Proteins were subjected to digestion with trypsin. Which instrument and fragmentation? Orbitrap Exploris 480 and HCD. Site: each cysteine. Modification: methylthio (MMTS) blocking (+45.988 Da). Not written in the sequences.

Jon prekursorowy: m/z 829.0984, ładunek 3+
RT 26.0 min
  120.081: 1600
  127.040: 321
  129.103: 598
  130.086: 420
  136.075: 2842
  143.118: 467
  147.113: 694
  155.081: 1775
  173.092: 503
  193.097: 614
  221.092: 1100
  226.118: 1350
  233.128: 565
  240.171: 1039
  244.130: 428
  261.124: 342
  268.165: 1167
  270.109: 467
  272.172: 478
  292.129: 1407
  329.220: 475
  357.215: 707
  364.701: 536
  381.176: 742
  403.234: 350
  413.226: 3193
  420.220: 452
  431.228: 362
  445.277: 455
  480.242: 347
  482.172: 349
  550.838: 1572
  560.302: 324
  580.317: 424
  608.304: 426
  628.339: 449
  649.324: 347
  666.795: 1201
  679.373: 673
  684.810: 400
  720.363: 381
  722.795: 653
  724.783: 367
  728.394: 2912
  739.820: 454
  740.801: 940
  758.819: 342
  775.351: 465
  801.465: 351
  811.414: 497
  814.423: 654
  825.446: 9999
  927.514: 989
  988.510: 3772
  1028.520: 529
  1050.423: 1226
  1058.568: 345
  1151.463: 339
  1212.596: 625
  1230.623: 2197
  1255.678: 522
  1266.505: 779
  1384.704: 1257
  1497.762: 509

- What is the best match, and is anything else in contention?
  1) ATALVDKDITSDPGIYPPADVQAK (prob. 99%)

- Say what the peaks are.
  147.113 (y1), 445.277 (y4), 560.302 (y5), 728.394 (y7), 364.701 (y7++), 825.446 (y8), 413.226 (y8++), 988.510 (y9), 1255.678 (y12), 628.339 (y12++), 173.092 (b2), 244.130 (b3), 357.215 (b4), 814.423 (b8), 927.514 (b9), 1230.623 (b12), 1384.704 (b14), 1497.762 (b15), 129.103 (y1-H2O), 130.086 (y1-NH3), 720.363 (y14-H2O++), 155.081 (b2-H2O), 226.118 (b3-H2O), 1212.596 (b12-H2O), 329.220 (a4), 233.128 (int(YP-CO)), 261.124 (int(YP)), 268.165 (int(PGI)), 270.109 (int(DPG)), 381.176 (int(PPAD)), 431.228 (int(PGIY)), 480.242 (int(PPADV)), 608.304 (int(PPADVQ)), 136.075 (imm Y)
Probable co-eluting peptide: GYAVDTPEAAAEACDK/2 at m/z 828.85, with 221.092 (b2), 292.129 (b3), 482.172 (y4), 1050.423 (y10), 1266.505 (y12)